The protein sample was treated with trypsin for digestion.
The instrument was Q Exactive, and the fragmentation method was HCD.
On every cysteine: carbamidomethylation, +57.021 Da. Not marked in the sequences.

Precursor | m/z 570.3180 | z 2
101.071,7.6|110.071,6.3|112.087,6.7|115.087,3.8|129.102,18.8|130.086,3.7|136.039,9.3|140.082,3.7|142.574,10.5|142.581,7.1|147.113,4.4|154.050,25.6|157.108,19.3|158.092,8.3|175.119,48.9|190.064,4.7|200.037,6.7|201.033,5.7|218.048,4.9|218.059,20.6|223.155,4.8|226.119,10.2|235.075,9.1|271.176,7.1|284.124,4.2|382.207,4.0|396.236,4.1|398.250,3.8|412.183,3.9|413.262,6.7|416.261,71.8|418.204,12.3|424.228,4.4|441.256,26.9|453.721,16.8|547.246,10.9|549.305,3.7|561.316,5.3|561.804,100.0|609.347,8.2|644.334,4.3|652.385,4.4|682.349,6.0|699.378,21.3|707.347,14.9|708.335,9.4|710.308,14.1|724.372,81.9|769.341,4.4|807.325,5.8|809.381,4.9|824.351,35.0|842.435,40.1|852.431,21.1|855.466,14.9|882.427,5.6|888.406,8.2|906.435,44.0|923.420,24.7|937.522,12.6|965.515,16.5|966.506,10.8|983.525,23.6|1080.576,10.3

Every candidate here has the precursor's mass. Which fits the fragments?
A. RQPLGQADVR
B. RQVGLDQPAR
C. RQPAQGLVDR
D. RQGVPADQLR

Which one? D, RQGVPADQLR.

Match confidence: almost certain, 99%
Marked peaks: 101.071 = imm. Q | 112.087 = imm. R-NH3 | 157.108 = y1-H2O | 158.092 = y1-NH3 | 175.119 = y1 | 271.176 = y2-NH3 | 284.124 = int. PAD | 382.207 = int. QGVP | 398.250 = y3-H2O | 412.183 = int. PADQ | 413.262 = a4 | 416.261 = y3 | 418.204 = b8-NH3^2 | 424.228 = b4-NH3 | 441.256 = b4 | 561.316 = p-H2O^2 | 561.804 = p-NH3^2 | 609.347 = b6 | 682.349 = y6-NH3 | 699.378 = y6 | 707.347 = b7-NH3 | 724.372 = b7 | 852.431 = b8 | 855.466 = y8 | 937.522 = a9 | 965.515 = b9 | 966.506 = y9-NH3 | 983.525 = y9